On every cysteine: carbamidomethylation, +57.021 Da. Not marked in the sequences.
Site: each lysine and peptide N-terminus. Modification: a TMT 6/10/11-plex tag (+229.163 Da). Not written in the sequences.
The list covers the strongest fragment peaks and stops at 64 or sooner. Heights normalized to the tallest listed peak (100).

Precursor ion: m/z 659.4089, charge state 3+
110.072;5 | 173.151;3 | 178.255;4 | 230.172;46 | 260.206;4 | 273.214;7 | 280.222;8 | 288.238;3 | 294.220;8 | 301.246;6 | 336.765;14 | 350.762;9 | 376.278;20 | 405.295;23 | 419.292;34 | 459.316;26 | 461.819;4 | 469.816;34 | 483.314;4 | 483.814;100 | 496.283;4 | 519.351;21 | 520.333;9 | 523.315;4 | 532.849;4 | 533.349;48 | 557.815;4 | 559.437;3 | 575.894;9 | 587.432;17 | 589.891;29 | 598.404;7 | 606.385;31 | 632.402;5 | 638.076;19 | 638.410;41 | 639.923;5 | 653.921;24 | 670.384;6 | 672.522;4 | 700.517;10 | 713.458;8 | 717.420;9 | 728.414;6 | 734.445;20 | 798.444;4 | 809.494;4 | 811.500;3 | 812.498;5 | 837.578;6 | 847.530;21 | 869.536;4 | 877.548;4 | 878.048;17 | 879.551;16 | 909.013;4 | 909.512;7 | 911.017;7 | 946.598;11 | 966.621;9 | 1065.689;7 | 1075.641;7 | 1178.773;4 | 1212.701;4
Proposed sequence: KIHEVLQFM(ox)K
Confidence in the match: 0.99
Alternatives: n/a
Mods: oxidation on M9
Molecular formula: C83[13C]12H157N18[15N]3O21S
Monoisotopic mass: 1975.1897 Da
Precursor mass error: +7.7 ppm
Bonds covered: 9 of 9
From protein: Methylenetetrahydrofolate reductase (Dhaf_0077, B8FY41)
Organism: Desulfitobacterium hafniense
Precursor neutral mass: 1975.205 Da
Peak labels: 110.072 is imm H | 230.172 is intact tag | 294.220 is b1++ | 350.762 is b2++ | 376.278 is y1+ | 419.292 is b3++ | 459.316 is y2-CH4SO+ | 483.814 is b4++ | 523.315 is y2+ | 533.349 is b5++ | 559.437 is a1+ | 587.432 is b1+ | 589.891 is b6++ | 606.385 is y3-CH4SO+ | 638.076 is prec-CH4SO+++ | 638.410 is prec-CH4SO+++ 13C | 653.921 is b7++ | 670.384 is y3+ | 672.522 is a2+ | 700.517 is b2+ | 734.445 is y4-CH4SO+ | 798.444 is y4+ | 837.578 is b3+ | 847.530 is y5-CH4SO+ | 946.598 is y6-CH4SO+ | 966.621 is b4+ | 1065.689 is b5+ | 1075.641 is y7-CH4SO+ | 1178.773 is b6+ | 1212.701 is y8-CH4SO+

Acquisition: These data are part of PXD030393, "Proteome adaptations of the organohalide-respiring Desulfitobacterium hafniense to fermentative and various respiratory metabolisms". The sample was sourced from Desulfitobacterium hafniense DCB-2. Conditions of this sample: strain: DCB-2; material: cells; extract: OFF-Gel peptide fraction; fraction: 11. Protease used: trypsin. The fragmentation method was HCD, and the measurements were made on Orbitrap Fusion Lumos.